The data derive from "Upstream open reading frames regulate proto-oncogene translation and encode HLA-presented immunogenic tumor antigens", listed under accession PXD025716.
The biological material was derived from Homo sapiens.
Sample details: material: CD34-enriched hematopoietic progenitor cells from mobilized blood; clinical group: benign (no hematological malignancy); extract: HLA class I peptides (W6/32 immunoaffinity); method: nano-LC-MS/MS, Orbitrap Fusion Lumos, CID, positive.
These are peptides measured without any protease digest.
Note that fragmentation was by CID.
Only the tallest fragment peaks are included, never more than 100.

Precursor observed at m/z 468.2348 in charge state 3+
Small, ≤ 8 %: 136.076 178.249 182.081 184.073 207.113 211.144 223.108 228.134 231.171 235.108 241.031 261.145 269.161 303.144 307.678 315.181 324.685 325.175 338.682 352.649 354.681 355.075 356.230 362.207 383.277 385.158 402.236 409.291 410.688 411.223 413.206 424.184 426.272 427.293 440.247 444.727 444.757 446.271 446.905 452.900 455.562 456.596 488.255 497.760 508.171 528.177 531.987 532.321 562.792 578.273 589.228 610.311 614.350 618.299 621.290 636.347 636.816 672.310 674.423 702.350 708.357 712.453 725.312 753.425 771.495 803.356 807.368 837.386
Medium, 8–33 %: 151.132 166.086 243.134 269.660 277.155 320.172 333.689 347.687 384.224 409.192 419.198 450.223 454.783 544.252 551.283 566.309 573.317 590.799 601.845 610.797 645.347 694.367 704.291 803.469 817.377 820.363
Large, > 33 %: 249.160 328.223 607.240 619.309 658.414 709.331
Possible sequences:
1. YRFVQGKDWGF 0.99
Modifications: none | Formula: C68H91N17O16 | Calculated mass: 1401.6830 Da | Mass error: -0.3 ppm | Precursor neutral mass: 1401.683 Da | Residues whose order the peaks leave open: Y1-R2, F3-V4, G6-K7
Assigned peaks: [(136.08, "Y immonium"), (166.09, "y1"), (223.11, "y2"), (303.14, "b2-NH3"), (320.17, "b2"), (338.68, "b5-H2O^2"), (347.69, "b5^2"), (409.19, "y3"), (410.69, "y7-NH3^2"), (419.20, "y7^2"), (440.25, "b7^2"), (497.76, "b8^2"), (566.31, "b4"), (590.80, "b9^2"), (610.80, "b10-NH3^2"), (619.31, "b10^2"), (694.37, "b5"), (709.33, "y6"), (820.36, "y7-NH3"), (837.39, "y7")]